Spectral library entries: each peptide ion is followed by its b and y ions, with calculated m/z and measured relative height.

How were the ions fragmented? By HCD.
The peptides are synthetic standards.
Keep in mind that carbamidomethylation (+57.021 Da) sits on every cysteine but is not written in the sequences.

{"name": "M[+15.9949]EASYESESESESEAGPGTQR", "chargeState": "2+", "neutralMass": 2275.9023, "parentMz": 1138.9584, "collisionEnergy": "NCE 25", "mass": [1974.739, 1929.794, 1873.692, 1842.762, 1719.617, 1679.699, 1662.596, 1591.559, 1550.656, 1463.625, 1462.516, 1375.484, 1334.582, 1247.550, 1246.442, 1159.410, 1118.507, 1031.475, 1030.367, 1000.919, 965.401, 943.335, 921.885, 902.433, 815.401, 814.292, 727.260, 686.358, 615.321, 598.218, 558.299, 461.247, 435.154, 404.225, 348.122, 303.178, 277.085, 175.119], "RelativeIntensity": [1, 13, 1, 13, 11, 26, 21, 9, 53, 22, 4, 12, 56, 22, 7, 15, 54, 17, 8, 11, 3, 18, 3, 48, 17, 9, 31, 53, 100, 8, 59, 4, 19, 7, 39, 11, 25, 13], "assignment": ["b(19)", "y(18)", "b(18)", "y(17)", "b(16)", "y(16)", "b(15)", "b(14)", "y(15)", "y(14)", "b(13)", "b(12)", "y(13)", "y(12)", "b(11)", "b(10)", "y(11)", "y(10)", "b(9)", "y(19)++", "y(18)++", "b(8)", "y(17)++", "y(9)", "y(8)", "b(7)", "b(6)", "y(7)", "y(6)", "b(5)", "y(5)", "y(4)", "b(4)", "y(3)", "b(3)", "y(2)", "b(2)", "y(1)"]}

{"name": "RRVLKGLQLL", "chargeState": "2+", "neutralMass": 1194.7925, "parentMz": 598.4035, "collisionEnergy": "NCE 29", "mass": [883.598, 823.562, 671.445, 653.457, 532.856, 525.362, 476.314, 412.285, 327.232, 245.186, 132.102], "RelativeIntensity": [4, 6, 5, 8, 97, 9, 100, 14, 9, 10, 39], "assignment": ["y(8)", "b(7)", "y(6)", "b(5)", "b(9)++", "b(4)", "b(8)++", "b(7)++", "b(5)++", "y(2)", "y(1)"]}

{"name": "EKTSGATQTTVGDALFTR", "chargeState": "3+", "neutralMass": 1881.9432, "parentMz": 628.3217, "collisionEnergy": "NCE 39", "mass": [1080.568, 979.521, 904.437, 878.473, 803.389, 779.405, 722.383, 675.331, 607.356, 574.283, 536.319, 446.225, 423.235, 359.193, 276.167, 258.145, 175.119], "RelativeIntensity": [10, 17, 3, 36, 4, 100, 20, 6, 66, 6, 17, 2, 22, 4, 10, 14, 36], "assignment": ["y(10)", "y(9)", "b(9)", "y(8)", "b(8)", "y(7)", "y(6)", "b(7)", "y(5)", "b(6)", "y(4)", "b(4)", "y(3)", "b(3)", "y(2)", "b(2)", "y(1)"]}

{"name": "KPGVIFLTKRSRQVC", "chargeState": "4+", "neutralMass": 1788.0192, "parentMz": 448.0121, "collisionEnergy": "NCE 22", "mass": [782.443, 755.481, 753.932, 704.398, 647.856, 642.397, 574.322, 554.315, 537.667, 521.964, 517.780, 495.329, 469.934, 467.256, 432.240, 403.208, 383.217, 382.245, 378.244, 345.522, 321.702, 226.155, 179.048], "RelativeIntensity": [4, 1, 1, 4, 37, 9, 38, 100, 7, 7, 37, 18, 4, 4, 18, 1, 5, 17, 1, 2, 1, 1, 3], "assignment": ["y(13)++", "b(7)", "y(12)++", "y(11)++", "y(10)++", "b(6)", "y(9)++", "y(14)+++", "b(14)+++", "y(13)+++", "y(8)++", "b(5)", "y(11)+++", "y(7)++", "y(10)+++", "y(6)++", "y(9)+++", "b(4)", "b(7)++", "y(8)+++", "b(6)++", "b(2)", "y(1)"]}

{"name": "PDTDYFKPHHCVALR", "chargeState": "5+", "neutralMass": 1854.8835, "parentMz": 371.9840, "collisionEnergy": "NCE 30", "mass": [989.510, 892.457, 755.398, 739.293, 632.840, 619.783, 618.339, 592.225, 559.306, 551.254, 514.926, 495.259, 466.868, 458.309, 446.732, 429.162, 413.524, 378.203, 359.240, 330.508, 314.135, 288.203, 213.087, 175.119], "RelativeIntensity": [3, 3, 32, 2, 2, 5, 21, 8, 7, 11, 1, 27, 4, 8, 24, 59, 6, 18, 80, 1, 28, 100, 52, 70], "assignment": ["y(8)", "y(7)", "y(6)", "b(6)", "y(10)++", "b(10)++", "y(5)", "b(5)", "y(9)++", "b(9)++", "y(12)+++", "y(8)++", "b(11)+++", "y(4)", "y(7)++", "b(4)", "b(10)+++", "y(6)++", "y(3)", "y(8)+++", "b(3)", "y(2)", "b(2)", "y(1)"]}

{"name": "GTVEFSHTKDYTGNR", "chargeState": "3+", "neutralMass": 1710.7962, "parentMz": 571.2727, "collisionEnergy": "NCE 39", "mass": [1325.623, 1178.555, 1091.523, 954.464, 853.416, 777.371, 727.837, 725.321, 663.315, 621.288, 610.294, 589.781, 546.265, 477.736, 447.231, 430.201, 427.212, 387.187, 346.183, 289.162, 258.145, 175.119, 159.076], "RelativeIntensity": [3, 11, 14, 90, 71, 16, 31, 76, 33, 2, 100, 30, 41, 5, 31, 6, 5, 6, 20, 4, 8, 39, 36], "assignment": ["y(11)", "y(10)", "y(9)", "y(8)", "y(7)", "y(13)++", "y(12)++", "y(6)", "y(11)++", "b(6)", "y(5)", "y(10)++", "y(9)++", "y(8)++", "y(4)", "b(8)++", "y(7)++", "b(4)", "y(3)", "y(2)", "b(3)", "y(1)", "b(2)"]}

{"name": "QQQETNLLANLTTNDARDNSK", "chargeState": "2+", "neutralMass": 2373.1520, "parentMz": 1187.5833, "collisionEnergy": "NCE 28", "mass": [1860.941, 1759.893, 1645.850, 1532.766, 1419.682, 1348.645, 1253.648, 1234.602, 1123.554, 1121.518, 1114.531, 1059.525, 1020.470, 995.495, 955.484, 930.974, 919.423, 842.400, 690.353, 619.316, 514.226, 348.188, 257.124], "RelativeIntensity": [19, 15, 14, 53, 100, 75, 12, 27, 16, 60, 17, 44, 23, 11, 19, 12, 21, 18, 51, 11, 11, 20, 18], "assignment": ["y(17)", "y(16)", "y(15)", "y(14)", "y(13)", "y(12)", "b(11)", "y(11)", "y(20)++", "y(10)", "b(20)++", "y(19)++", "y(9)", "y(18)++", "b(8)", "y(17)++", "y(8)", "b(7)", "y(6)", "y(5)", "b(4)", "y(3)", "b(2)"]}

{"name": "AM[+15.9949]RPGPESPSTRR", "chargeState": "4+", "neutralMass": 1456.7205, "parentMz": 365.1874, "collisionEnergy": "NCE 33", "mass": [542.281, 529.255, 493.754, 465.244, 462.902, 416.717, 413.890, 375.181, 352.196, 310.498, 308.680, 175.119], "RelativeIntensity": [46, 25, 23, 59, 19, 25, 20, 26, 100, 16, 42, 50], "assignment": ["y(10)++", "b(5)", "y(9)++", "y(8)++", "y(12)+++", "y(7)++", "y(11)+++", "b(3)", "y(6)++", "y(8)+++", "y(5)++", "y(1)"]}

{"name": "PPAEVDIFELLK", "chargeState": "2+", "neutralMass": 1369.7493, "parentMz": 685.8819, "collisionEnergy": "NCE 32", "mass": [1273.704, 1176.651, 1111.567, 1105.614, 998.483, 976.571, 877.503, 869.440, 762.476, 722.372, 649.392, 637.356, 609.288, 494.261, 395.193, 373.281, 266.150, 260.197, 195.113, 147.113], "RelativeIntensity": [42, 35, 45, 29, 82, 26, 27, 30, 13, 45, 15, 100, 25, 19, 24, 33, 11, 90, 14, 86], "assignment": ["y(11)", "y(10)", "b(10)", "y(9)", "b(9)", "y(8)", "y(7)", "b(8)", "y(6)", "b(7)", "y(5)", "y(11)++", "b(6)", "b(5)", "b(4)", "y(3)", "b(3)", "y(2)", "b(2)", "y(1)"]}

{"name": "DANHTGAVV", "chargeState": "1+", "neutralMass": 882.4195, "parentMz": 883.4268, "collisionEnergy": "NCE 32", "mass": [768.400, 766.348, 697.363, 667.279, 596.242, 583.320, 539.221, 438.173, 217.155], "RelativeIntensity": [6, 60, 5, 100, 40, 24, 66, 65, 3], "assignment": ["y(8)", "b(8)", "y(7)", "b(7)", "b(6)", "y(6)", "b(5)", "b(4)", "y(2)"]}